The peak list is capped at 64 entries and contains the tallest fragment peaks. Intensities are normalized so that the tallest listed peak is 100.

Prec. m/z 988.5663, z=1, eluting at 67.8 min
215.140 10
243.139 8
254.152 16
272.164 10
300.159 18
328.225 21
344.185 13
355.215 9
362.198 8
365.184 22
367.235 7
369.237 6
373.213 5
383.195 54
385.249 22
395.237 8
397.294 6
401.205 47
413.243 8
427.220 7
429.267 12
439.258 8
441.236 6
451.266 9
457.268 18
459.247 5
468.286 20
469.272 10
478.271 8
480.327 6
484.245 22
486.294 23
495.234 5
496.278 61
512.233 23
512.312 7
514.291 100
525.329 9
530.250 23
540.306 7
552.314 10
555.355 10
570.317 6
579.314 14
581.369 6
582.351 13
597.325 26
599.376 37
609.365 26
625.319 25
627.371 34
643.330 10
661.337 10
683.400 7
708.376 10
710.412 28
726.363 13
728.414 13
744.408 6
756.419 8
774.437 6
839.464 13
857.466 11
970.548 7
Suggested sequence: TLLEGLTEL
Est. probability: 99%
Chemical formula: C44H77N9O16
Matched intensity: 56%
Bond coverage: 7 of 8
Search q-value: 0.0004
From protein: Nucleoside diphosphate kinase homolog 5 (NME5, P56597)
Species: Homo sapiens
Observed mass: 987.559 Da
Order not fixed by the main ion series: T1-L2
Peak identities:
ion	m/z
y3	362.198
y6	661.337
y7	774.437
b2	215.140
b3	328.225
b4	457.268
b5	514.291
b6	627.371
b7	728.414
b8	857.466
y2-H2O	243.139
y3-H2O	344.185
y6-H2O	643.330
y7-H2O	756.419
b4-H2O	439.258
b5-H2O	496.278
b6-H2O	609.365
b7-H2O	710.412
b8-H2O	839.464
a4	429.267
a5	486.294
a6	599.376
precursor-H2O	970.548
internal-GLT-H2O	254.152
internal-GLT	272.164
internal-LEG	300.159
internal-EGLT	401.205
internal-LLEG	413.243

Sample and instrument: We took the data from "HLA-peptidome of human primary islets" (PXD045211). Sample: Homo sapiens. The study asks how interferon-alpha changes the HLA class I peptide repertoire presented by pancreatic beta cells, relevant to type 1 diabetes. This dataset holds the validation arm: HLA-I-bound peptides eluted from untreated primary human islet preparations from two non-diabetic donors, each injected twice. Sample details: material: pancreatic islets; clinical group: non-diabetic donor; treatment: none (untreated); extract: HLA class I-bound peptides (W6/32 immunoprecipitation). Digestion: none; peptides measured without protease treatment. MS instrument: timsTOF SCP.